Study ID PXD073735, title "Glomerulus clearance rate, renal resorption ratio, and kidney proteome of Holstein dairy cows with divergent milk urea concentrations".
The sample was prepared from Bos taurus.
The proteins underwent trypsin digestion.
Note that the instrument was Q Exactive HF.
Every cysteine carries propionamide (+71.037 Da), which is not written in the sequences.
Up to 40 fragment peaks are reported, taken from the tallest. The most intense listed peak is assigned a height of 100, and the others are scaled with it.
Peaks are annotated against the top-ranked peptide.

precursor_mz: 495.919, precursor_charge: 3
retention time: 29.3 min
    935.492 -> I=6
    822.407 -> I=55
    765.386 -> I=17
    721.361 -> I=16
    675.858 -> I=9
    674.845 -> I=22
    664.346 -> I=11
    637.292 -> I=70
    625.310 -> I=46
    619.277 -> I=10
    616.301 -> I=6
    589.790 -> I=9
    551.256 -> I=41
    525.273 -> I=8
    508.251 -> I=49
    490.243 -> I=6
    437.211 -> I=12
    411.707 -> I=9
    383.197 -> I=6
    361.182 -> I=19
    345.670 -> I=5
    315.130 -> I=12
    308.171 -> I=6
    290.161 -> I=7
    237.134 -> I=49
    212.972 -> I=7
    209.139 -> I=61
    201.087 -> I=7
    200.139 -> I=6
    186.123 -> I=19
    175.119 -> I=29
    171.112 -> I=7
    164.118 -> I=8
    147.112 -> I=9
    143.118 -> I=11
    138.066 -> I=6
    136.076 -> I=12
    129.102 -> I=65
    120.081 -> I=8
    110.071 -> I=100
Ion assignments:
175.119	y1 +R
361.182	y3 +GE
508.251	y4 +F
637.292	y5 +E
765.386	y6 +K
383.197	y6(2+)
822.407	y7 +G
411.707	y7(2+)
935.492	y8 +L
525.273	y9(2+) +N
589.790	y10(2+) +E
625.310	y11(2+) +A
674.845	y12(2+) +V
237.134	b2 +HV
308.171	b3 +A
437.211	b4 +E
551.256	b5 +N
664.346	b6 +L
721.361	b7 +G
619.277	y5-18
616.301	y11-18(2+)
290.161	b3-18
209.139	a2
490.243	parent-17(3+)
143.118	internal VA-28
171.112	internal VA
186.123	internal GK
201.087	internal AE
315.130	internal AEN
110.071	imm H
120.081	imm F
Putative peptide: HVAENLGKEFGER
Probability correct: 99%
Other possibilities: none found
Mods: none; Formula: C64H100N20O21; Monoisotopic mass: 1484.7372 Da; Matched intensity: 85%; Cleavages seen: 11 of 12; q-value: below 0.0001; From protein: enoyl-CoA hydratase (HADHA, A0A3Q1NDR1); Organism: Bos taurus